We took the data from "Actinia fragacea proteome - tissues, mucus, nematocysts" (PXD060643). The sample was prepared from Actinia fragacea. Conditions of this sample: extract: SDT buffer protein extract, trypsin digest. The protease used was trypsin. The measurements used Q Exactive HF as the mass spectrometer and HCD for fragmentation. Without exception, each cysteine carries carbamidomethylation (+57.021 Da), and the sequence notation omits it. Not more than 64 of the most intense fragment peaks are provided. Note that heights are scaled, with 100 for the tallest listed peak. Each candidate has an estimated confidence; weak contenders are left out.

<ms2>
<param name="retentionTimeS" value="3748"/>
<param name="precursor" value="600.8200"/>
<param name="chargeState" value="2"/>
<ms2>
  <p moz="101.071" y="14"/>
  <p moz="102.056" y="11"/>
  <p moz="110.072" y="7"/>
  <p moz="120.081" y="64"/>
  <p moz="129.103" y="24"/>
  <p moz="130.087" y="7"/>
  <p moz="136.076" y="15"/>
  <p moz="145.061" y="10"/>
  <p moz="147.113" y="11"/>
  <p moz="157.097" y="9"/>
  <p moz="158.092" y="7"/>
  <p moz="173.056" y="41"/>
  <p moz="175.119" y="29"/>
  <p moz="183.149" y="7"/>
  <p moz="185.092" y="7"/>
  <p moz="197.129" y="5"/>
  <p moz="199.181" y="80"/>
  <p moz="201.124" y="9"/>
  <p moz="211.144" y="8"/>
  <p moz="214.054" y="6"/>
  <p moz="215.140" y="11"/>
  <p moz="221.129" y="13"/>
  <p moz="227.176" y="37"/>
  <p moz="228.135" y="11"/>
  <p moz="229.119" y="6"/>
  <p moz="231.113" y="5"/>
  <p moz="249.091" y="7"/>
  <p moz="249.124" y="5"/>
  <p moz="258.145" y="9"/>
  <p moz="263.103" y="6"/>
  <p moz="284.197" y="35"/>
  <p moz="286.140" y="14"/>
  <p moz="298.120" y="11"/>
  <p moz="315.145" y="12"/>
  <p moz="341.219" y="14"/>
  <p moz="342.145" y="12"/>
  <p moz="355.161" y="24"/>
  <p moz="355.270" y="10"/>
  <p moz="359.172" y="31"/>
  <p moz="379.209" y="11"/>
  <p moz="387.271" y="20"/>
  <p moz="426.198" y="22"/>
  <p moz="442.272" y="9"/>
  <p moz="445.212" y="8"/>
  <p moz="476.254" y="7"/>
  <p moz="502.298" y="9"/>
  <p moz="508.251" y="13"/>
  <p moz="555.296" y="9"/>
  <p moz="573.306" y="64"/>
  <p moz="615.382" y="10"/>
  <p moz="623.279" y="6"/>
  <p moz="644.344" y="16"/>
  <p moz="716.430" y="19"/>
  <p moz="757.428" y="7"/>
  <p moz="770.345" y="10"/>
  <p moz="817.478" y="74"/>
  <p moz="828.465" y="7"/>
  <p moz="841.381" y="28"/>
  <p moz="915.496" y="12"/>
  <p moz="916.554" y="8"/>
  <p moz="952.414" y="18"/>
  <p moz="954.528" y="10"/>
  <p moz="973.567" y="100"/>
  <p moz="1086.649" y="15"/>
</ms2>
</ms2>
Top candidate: [Carbamyl]-EISALAPPTMK, 0.90
Molecular formula: C52H89N13O17S
Monoisotopic mass: 1199.6220 Da
Share of listed intensity explained: 25%
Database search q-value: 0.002
Protein: Actin, cytoplasmic-like (LOC116305986, A0A6P8IXP3)
Protein positions: 317-327
Marked peaks: y1 at 147.113 | y4 at 476.254 | y5 at 573.306 | y6 at 644.344 | y7 at 757.428 | y8 at 828.465 | y9 at 915.496 | b1 at 173.056 | b2 at 286.140 | y1-H2O at 129.103 | y1-NH3 at 130.087 | y5-H2O at 555.296 | b3-H2O at 355.161 | b4-H2O at 426.198 | a1 at 145.061 | a2 at 258.145 | immonium E at 102.056